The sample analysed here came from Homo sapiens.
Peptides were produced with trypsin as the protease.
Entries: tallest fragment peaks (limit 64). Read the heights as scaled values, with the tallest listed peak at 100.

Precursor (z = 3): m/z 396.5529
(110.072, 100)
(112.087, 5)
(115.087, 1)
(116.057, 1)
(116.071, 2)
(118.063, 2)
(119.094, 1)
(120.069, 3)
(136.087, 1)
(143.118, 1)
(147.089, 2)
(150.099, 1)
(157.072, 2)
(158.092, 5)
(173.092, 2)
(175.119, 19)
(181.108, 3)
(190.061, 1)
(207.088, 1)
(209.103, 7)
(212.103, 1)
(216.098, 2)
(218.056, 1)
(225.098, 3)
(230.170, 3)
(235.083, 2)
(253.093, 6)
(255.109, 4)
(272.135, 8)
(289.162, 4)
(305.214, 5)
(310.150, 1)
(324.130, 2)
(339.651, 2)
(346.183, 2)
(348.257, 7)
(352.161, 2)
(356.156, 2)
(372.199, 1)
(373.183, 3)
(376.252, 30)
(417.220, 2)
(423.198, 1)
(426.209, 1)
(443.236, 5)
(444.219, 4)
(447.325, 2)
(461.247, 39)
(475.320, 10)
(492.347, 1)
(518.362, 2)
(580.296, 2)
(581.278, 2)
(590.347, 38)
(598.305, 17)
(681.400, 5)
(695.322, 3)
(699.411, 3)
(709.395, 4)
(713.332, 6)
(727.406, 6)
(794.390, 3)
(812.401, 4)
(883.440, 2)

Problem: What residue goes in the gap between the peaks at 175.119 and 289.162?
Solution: The spacing comes out at 114.043. That corresponds to asparagine (N), residue mass 114.043.

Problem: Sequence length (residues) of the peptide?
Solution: Number of residues: 8.

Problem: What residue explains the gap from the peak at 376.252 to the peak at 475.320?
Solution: A difference of 99.068 is observed; it matches valine (V), residue mass 99.068.

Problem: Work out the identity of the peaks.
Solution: y1 +R (175.119), y2 +N (289.162), y4 +AT (461.247), y5 +H (598.305), y6 +D (713.332), y7 +V (812.401), b1 +[TMTpro]-A (376.252), b2 +V (475.320), b3 +D (590.347), b4 +H (727.406), y1-NH3 (158.092), y2-NH3 (272.135), y3-H2O (372.199), y3-NH3 (373.183), y4-H2O (443.236), y4-NH3 (444.219), y5-H2O (580.296), y5-NH3 (581.278), y6-H2O (695.322), y7-H2O (794.390), b4-H2O (709.395), a1 (348.257), a2 (447.325), a4 (699.411), AT internal (173.092), HA-CO internal (181.108), HA internal (209.103), TN internal (216.098), DH-CO internal (225.098), DH internal (253.093), HAT internal (310.150), DHA internal (324.130), VDH internal (352.161), VDHA internal (423.198), immonium H (110.072), immonium R-NH3 (112.087), cleaved tag (305.214)

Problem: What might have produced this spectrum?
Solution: [TMTpro]-AVDHATNR
Confidence in the match: secure

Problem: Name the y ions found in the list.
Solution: y1, y2, y4, y5, y6 and y7.

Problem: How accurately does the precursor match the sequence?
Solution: Computed m/z 396.5533, giving -0.9 ppm error.